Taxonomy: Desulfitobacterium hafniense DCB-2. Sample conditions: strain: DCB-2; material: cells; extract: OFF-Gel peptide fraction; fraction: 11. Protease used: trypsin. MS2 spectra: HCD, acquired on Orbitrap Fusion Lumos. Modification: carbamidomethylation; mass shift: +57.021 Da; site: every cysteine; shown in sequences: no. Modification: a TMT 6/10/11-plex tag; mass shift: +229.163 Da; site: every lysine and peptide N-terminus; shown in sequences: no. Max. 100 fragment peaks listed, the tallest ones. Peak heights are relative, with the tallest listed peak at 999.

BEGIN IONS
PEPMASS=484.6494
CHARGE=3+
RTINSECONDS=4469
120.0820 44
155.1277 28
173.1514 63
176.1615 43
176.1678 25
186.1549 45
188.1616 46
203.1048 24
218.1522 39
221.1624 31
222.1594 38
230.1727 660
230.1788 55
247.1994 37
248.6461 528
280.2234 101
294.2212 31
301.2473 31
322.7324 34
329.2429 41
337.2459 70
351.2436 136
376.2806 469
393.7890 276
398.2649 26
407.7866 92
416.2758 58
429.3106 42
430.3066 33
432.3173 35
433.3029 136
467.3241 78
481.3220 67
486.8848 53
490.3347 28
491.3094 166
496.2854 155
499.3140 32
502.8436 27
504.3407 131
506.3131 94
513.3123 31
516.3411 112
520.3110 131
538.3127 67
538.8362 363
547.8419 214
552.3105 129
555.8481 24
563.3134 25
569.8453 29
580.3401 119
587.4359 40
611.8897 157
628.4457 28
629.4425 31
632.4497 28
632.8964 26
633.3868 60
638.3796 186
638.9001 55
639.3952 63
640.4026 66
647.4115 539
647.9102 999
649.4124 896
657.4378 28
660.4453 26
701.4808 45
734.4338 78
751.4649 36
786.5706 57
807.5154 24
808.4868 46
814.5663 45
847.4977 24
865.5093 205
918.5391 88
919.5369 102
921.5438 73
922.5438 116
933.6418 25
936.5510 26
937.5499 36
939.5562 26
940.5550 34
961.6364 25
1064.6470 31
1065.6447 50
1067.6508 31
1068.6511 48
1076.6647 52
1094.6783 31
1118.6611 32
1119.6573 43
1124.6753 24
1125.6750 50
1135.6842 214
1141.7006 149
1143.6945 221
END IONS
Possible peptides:
1. KGGLFDK, probability 0.99
Modified residues: only the fixed ones
Elemental formula: C59[13C]12H117N12[15N]3O16
Monoisotopic mass: 1450.9116 Da
Precursor mass error: +10.1 ppm
Matched intensity: 27%
Protein's organism: Desulfitobacterium hafniense
Precursor neutral mass: 1450.926 Da
Order not fixed by the main ion series: none
Fragment ions: y1 +K 376.2806, y2 +D 491.3094, y3 +F 638.3796, y4 +L 751.4649, y5 +G 808.4868, y6 +G 865.5093, b1 +K 587.4359, b1^2 294.2212, b2^2 +G 322.7324, b3 +G 701.4808, b3^2 351.2436, b4 +L 814.5663, b4^2 407.7866, b5 +F 961.6364, b5^2 481.3220, b6 +D 1076.6647, b6^2 538.8362, y4-17 734.4338, y6-18 847.4977, a4 786.5706, a5 933.6418, imm. F 120.0820, intact tag 230.1727